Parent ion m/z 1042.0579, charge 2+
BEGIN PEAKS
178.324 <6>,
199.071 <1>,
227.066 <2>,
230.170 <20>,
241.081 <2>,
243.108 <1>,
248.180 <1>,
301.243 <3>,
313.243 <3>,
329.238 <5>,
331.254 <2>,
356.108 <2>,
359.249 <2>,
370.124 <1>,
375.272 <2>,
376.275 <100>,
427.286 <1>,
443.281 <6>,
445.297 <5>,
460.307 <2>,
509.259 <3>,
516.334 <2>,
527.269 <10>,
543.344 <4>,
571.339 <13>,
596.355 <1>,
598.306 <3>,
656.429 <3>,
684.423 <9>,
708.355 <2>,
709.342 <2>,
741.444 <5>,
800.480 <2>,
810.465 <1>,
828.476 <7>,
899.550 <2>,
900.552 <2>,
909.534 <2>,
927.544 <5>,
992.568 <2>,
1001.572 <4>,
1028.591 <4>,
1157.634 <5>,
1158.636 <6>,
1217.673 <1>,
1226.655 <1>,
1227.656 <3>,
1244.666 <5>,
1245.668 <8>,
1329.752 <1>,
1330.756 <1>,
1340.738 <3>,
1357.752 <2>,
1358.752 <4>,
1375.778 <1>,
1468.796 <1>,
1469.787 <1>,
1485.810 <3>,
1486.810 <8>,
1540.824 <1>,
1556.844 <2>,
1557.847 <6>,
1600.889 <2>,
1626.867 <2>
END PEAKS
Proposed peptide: [TMT6plex]-VNQIGSVTESLQAC[Trioxidation]K[TMT6plex] - weak; alternatively [TMT6plex]-VNQIGSVTESIQAC[Trioxidation]K[TMT6plex] - weak
These differ only by I and L, which have the same mass.
Observed mass: 2082.101 Da
Matched peaks (best match):
BEGIN PEAKS
178.324 <6> (none),
199.071 <1> (none),
227.066 <2> (none),
230.170 <20> (intact tag),
241.081 <2> (none),
243.108 <1> (NQ internal),
248.180 <1> (none),
301.243 <3> (a1),
313.243 <3> (none),
329.238 <5> (b1),
331.254 <2> (none),
356.108 <2> (none),
359.249 <2> (y1-NH3),
370.124 <1> (none),
375.272 <2> (none),
376.275 <100> (y1),
427.286 <1> (none),
443.281 <6> (b2),
445.297 <5> (none),
460.307 <2> (none),
509.259 <3> (y2-H2O),
516.334 <2> (none),
527.269 <10> (y2),
543.344 <4> (a3),
571.339 <13> (b3),
596.355 <1> (none),
598.306 <3> (y3),
656.429 <3> (a4),
684.423 <9> (b4),
708.355 <2> (y4-H2O),
709.342 <2> (y4-NH3),
741.444 <5> (b5),
800.480 <2> (a6),
810.465 <1> (b6-H2O),
828.476 <7> (b6),
899.550 <2> (a7),
900.552 <2> (a7 13C),
909.534 <2> (b7-H2O),
927.544 <5> (b7),
992.568 <2> (none),
1001.572 <4> (none),
1028.591 <4> (b8),
1157.634 <5> (b9),
1158.636 <6> (b9 13C),
1217.673 <1> (none),
1226.655 <1> (b10-H2O),
1227.656 <3> (none),
1244.666 <5> (b10),
1245.668 <8> (none),
1329.752 <1> (a11),
1330.756 <1> (a11 13C),
1340.738 <3> (none),
1357.752 <2> (b11),
1358.752 <4> (none),
1375.778 <1> (none),
1468.796 <1> (none),
1469.787 <1> (none),
1485.810 <3> (b12),
1486.810 <8> (none),
1540.824 <1> (none),
1556.844 <2> (b13),
1557.847 <6> (none),
1600.889 <2> (none),
1626.867 <2> (none)
END PEAKS

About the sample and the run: The sample was sourced from Mus musculus. Recorded for this sample: strain: C57BL/6J; material: quadriceps muscle; extract: TiO2 phosphopeptide enrichment (acetyl-lysine flow-through); sex: female; mixed groups: young, aged, aged + Corylin, pooled reference. The digesting enzyme was trypsin. Spectra from Orbitrap Fusion Lumos.